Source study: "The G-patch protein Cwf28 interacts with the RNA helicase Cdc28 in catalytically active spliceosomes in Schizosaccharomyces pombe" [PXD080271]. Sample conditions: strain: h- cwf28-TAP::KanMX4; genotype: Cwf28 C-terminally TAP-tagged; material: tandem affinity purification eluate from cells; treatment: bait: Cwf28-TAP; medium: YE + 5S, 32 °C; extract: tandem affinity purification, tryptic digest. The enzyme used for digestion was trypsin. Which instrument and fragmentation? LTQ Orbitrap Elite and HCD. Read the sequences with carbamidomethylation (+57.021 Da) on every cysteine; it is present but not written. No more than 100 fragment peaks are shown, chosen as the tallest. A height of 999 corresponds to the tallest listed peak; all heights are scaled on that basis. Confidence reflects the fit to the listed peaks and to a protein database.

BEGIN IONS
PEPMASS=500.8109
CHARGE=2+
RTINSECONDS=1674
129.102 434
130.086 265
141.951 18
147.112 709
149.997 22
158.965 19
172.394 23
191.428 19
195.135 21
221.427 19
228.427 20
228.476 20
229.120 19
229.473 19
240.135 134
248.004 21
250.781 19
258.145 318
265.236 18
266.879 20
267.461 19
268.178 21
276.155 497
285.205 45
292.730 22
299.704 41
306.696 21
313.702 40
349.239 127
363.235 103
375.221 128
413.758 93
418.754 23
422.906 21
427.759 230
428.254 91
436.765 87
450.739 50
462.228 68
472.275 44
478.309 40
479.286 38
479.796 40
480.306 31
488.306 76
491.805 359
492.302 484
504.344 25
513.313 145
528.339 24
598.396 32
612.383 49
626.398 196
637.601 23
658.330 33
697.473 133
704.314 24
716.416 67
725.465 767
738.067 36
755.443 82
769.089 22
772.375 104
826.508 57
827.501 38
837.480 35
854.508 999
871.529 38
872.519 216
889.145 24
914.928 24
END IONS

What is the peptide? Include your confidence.
KRVEIVEK
Match probability: 99%

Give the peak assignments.
- 129.102: y1-H2O
- 130.086: y1-NH3
- 147.112: y1
- 229.120: internal VE
- 258.145: y2-H2O
- 268.178: b2-NH3
- 276.155: y2
- 285.205: b2
- 313.702: b5++
- 363.235: b6++
- 375.221: y3
- 418.754: b7-H2O++
- 427.759: b7++
- 428.254: y7-NH3++
- 436.765: y7++
- 488.306: y4
- 491.805: precursor-H2O++
- 492.302: precursor-NH3++
- 513.313: b4
- 626.398: b5
- 697.473: a6
- 716.416: y6
- 725.465: b6
- 826.508: a7
- 837.480: b7-NH3
- 854.508: b7
- 872.519: y7